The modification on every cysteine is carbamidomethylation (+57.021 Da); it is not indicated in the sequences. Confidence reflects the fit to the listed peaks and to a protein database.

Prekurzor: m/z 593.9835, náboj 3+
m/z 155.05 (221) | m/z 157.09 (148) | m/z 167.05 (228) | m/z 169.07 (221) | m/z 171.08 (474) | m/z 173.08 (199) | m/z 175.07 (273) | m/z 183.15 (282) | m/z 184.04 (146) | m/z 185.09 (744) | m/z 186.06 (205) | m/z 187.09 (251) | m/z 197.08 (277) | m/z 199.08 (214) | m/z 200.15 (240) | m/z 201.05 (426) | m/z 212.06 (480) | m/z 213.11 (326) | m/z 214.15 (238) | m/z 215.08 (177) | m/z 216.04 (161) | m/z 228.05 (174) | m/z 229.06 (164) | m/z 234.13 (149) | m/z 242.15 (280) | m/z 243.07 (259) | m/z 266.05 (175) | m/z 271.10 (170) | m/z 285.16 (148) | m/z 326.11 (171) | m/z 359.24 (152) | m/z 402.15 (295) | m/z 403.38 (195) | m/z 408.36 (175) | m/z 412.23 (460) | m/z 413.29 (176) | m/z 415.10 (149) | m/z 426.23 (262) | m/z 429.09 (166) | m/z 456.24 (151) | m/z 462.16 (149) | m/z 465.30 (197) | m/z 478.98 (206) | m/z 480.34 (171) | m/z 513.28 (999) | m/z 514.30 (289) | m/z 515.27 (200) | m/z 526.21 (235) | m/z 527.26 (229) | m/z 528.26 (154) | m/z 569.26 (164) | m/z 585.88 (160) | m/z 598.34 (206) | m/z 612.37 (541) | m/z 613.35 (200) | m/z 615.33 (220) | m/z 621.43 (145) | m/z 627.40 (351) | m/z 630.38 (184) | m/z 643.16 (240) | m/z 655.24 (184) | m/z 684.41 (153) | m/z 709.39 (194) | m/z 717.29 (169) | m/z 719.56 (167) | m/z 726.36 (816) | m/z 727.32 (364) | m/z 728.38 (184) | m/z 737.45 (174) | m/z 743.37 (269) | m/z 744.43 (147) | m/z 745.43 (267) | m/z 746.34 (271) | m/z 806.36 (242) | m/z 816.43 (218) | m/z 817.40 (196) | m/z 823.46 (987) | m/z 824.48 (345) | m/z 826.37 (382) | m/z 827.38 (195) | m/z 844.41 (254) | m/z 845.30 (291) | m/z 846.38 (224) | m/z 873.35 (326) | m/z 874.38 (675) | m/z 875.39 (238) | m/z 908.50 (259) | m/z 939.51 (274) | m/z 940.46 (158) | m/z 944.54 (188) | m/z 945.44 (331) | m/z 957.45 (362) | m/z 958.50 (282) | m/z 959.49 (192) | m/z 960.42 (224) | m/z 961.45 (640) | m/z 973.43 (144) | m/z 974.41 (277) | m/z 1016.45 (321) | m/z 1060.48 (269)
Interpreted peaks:
y1 +R(+10)	185.09
y3 +QL	426.23
y4 +S	513.28
y5 +V	612.37
y6 +N	726.36
y7 +P	823.46
y7(2+)	412.23
y11(2+)	569.26
y13(2+) +YH	719.56
b8	844.41
b9 +L	957.45
y1-H2O	167.05
y6-NH3	709.39
b2-H2O	197.08
b3-NH3	326.11
b8-H2O	826.37
a2	187.09
a5	615.33
y4 13C	514.30
y5 13C	613.35
y6 13C	727.32
y7 13C	824.48
b8-H2O 13C	827.38
b9 13C	958.50
Leading candidate: LTQYHGGSLPNVSQLR(+10)
Match confidence: 99%
Lower-ranked matches: none in contention
Mods: a heavy SILAC label on R16
Molecular formula: C71[13C]6H124N20[15N]4O24
Mass error: -0.9 ppm
Source protein: CREB-regulated transcription coactivator 3 (CRTC3, Q6UUV7)
Organism: Homo sapiens

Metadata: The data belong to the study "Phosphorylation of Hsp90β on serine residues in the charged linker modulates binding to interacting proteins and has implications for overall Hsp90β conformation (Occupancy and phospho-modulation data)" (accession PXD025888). Sample source (organism): Homo sapiens. Acquisition instrument: Orbitrap Fusion. The fragment scans are low resolution (about ±0.5 m/z).